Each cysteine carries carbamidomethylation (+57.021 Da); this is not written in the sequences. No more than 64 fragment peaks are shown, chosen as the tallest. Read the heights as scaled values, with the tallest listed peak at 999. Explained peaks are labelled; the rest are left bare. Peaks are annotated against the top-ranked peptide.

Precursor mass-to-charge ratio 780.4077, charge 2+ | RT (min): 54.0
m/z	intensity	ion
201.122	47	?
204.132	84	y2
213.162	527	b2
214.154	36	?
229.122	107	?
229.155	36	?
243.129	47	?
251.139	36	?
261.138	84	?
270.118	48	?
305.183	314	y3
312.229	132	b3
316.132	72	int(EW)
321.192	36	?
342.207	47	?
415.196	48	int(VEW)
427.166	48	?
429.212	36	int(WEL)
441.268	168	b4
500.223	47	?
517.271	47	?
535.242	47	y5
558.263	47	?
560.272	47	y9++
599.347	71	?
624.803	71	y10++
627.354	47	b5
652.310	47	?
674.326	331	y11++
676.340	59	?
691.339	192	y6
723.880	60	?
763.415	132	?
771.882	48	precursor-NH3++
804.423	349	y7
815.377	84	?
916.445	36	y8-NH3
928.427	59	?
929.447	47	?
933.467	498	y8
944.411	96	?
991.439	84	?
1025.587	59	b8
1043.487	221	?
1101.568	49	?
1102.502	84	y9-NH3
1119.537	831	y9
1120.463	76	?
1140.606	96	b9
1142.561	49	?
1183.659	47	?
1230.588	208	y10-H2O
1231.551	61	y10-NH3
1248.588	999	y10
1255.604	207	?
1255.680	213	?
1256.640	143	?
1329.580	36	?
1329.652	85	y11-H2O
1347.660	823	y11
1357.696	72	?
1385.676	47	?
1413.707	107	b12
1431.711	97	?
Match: LVVEWELRDDTGK, 99%
Modified residues: none | Elemental formula: C69H110N18O23 | Error: +1.1 ppm | Intensity explained: 70% | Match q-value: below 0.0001 | From protein: NPC intracellular cholesterol transporter 2 (NPC2, C1BHY0) | Protein positions: 125-137 | Protein's organism: Oncorhynchus mykiss

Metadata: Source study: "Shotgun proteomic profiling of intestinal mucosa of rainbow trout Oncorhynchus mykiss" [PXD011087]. This one is from Oncorhynchus mykiss. Sample details: material: posterior intestinal mucosa; treatment: Yersinia ruckeri biotype 2 (A7959-11) bath exposure; time: 3 days post exposure; extract: FASP tryptic digest. Digestion: trypsin. The instrument in this experiment was TripleTOF 5600.